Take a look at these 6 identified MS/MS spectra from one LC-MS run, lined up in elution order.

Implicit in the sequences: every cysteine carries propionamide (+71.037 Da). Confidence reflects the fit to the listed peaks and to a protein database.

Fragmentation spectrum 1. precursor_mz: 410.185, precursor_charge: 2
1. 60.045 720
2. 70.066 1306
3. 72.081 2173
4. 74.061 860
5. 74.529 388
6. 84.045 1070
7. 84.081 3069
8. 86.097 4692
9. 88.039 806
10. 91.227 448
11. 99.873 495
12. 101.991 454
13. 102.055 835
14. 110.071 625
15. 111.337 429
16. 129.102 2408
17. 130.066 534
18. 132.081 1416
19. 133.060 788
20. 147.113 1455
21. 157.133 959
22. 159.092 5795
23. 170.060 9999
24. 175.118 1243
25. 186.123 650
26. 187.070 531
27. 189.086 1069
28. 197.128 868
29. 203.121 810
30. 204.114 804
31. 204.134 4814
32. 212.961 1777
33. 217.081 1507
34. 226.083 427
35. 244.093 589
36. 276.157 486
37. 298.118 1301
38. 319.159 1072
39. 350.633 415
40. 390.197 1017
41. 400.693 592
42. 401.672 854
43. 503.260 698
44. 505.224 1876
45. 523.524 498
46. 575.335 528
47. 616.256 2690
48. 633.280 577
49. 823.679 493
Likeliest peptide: WQDADGK
Confidence: 0.99
Ion assignments:
m/z 159.092: imm(W)
m/z 204.134: y2
m/z 84.081: imm(K-NH3)
m/z 616.256: y6-NH3
m/z 129.102: y1-H2O
m/z 505.224: y5
m/z 147.113: y1
m/z 298.118: b2-NH3
m/z 319.159: y3
m/z 84.045: imm(Q-NH3)
m/z 390.197: y4
m/z 401.672: prec-NH3++
m/z 88.039: imm(D)
m/z 186.123: y2-H2O
m/z 244.093: int ADG
m/z 633.280: y6

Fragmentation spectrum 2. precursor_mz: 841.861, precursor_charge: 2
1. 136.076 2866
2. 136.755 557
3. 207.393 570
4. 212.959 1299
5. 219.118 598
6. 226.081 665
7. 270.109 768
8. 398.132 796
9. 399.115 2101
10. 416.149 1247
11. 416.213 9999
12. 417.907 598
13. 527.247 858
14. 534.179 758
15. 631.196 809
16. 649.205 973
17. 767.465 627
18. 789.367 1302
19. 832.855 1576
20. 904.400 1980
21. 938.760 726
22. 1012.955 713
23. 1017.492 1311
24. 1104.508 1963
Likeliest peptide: QDGDYSLDSSAQPGDK
Confidence: 0.90
Ion assignments:
m/z 416.213: y4
m/z 136.076: imm(Y)
m/z 399.115: b4-NH3
m/z 904.400: y9
m/z 1104.508: y11
m/z 832.855: prec-H2O++
m/z 1017.492: y10
m/z 789.367: y8
m/z 416.149: b4
m/z 649.205: b6-NH3
m/z 527.247: y5-NH3
m/z 398.132: b4-H2O
m/z 270.109: int PGD
m/z 226.081: b2-H2O

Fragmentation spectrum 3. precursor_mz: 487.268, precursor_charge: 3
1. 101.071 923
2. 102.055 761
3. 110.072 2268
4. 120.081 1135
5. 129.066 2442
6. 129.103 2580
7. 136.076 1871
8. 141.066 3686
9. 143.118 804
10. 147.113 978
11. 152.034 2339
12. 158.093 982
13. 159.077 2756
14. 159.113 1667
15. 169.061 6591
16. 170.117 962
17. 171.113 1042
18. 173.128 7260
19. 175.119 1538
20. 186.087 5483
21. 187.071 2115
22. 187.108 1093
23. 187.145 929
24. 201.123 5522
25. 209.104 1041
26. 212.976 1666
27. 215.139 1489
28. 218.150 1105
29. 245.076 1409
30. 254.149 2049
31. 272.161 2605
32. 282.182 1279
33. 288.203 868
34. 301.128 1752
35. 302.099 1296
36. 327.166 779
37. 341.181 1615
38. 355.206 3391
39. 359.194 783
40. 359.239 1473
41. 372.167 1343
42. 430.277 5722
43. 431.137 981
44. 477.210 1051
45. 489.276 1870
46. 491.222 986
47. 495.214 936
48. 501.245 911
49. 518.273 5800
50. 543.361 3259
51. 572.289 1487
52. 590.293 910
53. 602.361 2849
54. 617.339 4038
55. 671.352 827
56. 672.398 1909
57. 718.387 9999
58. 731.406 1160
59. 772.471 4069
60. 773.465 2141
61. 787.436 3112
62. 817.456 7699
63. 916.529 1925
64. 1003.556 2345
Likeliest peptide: GQGTLSVVTVYHAK
Confidence: 0.99
Ion assignments:
m/z 718.387: y6
m/z 817.456: y7
m/z 169.061: b2-NH3
m/z 518.273: y4
m/z 201.123: y2-NH3
m/z 186.087: b2
m/z 617.339: y5
m/z 141.066: int GT-H2O
m/z 355.206: y3
m/z 159.077: int GT
m/z 272.161: int GTL
m/z 129.103: y1-H2O
m/z 1003.556: y9
m/z 110.072: imm(H)
m/z 254.149: int GTL-H2O
m/z 916.529: y8
m/z 136.076: imm(Y)
m/z 301.128: int YH
m/z 159.113: int SV-CO
m/z 215.139: int TL
m/z 372.167: int YHA
m/z 218.150: y2
m/z 187.108: int SV
m/z 209.104: int HA
m/z 158.093: a2
m/z 147.113: y1
m/z 187.145: int TL-CO
m/z 101.071: imm(Q)
m/z 501.245: y4-NH3
m/z 359.194: int GTLS
Looks chimeric with: ADDELAALR (2+, m/z 487.25): y1 175.119, b2 187.071, y2 288.203, b3 302.099, y3 359.239, y4 430.277, b4 431.137, y5 543.361

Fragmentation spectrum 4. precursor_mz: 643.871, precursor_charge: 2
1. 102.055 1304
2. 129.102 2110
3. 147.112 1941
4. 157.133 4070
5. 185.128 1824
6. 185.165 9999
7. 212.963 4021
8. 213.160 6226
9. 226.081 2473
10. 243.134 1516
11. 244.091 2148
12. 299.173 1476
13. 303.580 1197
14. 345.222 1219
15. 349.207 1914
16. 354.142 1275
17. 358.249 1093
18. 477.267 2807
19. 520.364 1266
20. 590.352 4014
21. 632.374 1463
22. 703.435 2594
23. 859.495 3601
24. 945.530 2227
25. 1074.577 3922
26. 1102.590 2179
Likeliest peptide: VLENQLLQTTK
Confidence: 0.99
Ion assignments:
m/z 185.165: a2
m/z 213.160: b2
m/z 590.352: y5
m/z 1074.577: y9
m/z 477.267: y4
m/z 703.435: y6
m/z 226.081: int EN-H2O
m/z 945.530: y8
m/z 244.091: int EN
m/z 129.102: y1-H2O
m/z 147.112: y1
m/z 349.207: y3
m/z 243.134: int LE
m/z 102.055: imm(E)

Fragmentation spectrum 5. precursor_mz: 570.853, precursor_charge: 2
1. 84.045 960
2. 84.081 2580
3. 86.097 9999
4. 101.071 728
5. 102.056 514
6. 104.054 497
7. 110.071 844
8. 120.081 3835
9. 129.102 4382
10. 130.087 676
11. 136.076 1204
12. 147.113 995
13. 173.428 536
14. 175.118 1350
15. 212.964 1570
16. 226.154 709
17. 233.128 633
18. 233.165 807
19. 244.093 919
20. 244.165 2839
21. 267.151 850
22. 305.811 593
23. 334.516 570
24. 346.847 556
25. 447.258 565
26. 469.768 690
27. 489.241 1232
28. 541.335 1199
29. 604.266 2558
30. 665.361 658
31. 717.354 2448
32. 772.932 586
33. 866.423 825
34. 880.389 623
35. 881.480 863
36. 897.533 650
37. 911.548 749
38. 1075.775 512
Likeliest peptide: KTGSILPSLPK
Confidence: 0.90
Ion assignments:
m/z 86.097: imm(L/I)
m/z 129.102: y1-H2O
m/z 244.165: y2
m/z 84.081: imm(K-NH3)
m/z 541.335: y5
m/z 147.113: y1
m/z 911.548: y9
m/z 226.154: y2-H2O
m/z 130.087: y1-NH3
m/z 897.533: b9

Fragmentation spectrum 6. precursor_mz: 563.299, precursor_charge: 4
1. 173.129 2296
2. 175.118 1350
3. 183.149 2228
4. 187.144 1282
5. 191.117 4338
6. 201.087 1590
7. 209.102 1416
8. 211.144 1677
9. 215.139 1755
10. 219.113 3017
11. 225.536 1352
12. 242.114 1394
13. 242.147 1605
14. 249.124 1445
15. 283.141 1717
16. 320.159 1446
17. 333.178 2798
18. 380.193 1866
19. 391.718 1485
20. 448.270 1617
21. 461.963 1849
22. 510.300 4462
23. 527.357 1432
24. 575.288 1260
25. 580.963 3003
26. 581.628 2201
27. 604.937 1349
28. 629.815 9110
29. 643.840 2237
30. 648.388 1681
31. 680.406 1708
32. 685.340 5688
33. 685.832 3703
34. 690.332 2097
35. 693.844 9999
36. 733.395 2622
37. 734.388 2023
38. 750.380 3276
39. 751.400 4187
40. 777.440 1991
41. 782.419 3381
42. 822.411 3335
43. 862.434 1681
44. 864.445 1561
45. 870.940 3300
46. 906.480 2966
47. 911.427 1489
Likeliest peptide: NGKPLPGSLQSLRPDEEVGEK
Confidence: 0.90
Ion assignments:
m/z 693.844: y12++
m/z 629.815: y11++
m/z 685.340: y12-NH3++
m/z 510.300: b5
m/z 751.400: b8
m/z 822.411: y15++
m/z 870.940: y16++
m/z 750.380: y13++
m/z 580.963: y16+++
m/z 333.178: y3
m/z 733.395: b8-H2O
m/z 183.149: int PL-CO
m/z 690.332: y6
m/z 734.388: b8-NH3
m/z 380.193: b4-NH3
m/z 283.141: b3-NH3
m/z 862.434: y16-NH3++
m/z 211.144: int PL
m/z 242.114: int PGS

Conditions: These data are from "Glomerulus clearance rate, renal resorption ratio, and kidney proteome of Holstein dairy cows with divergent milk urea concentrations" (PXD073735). Taxon: Bos taurus. Recorded for this sample: strain: German Holstein; material: kidney cortex and medulla; medium: total mixed ration, 15% crude protein. Protease: trypsin. Instrument | Q Exactive HF.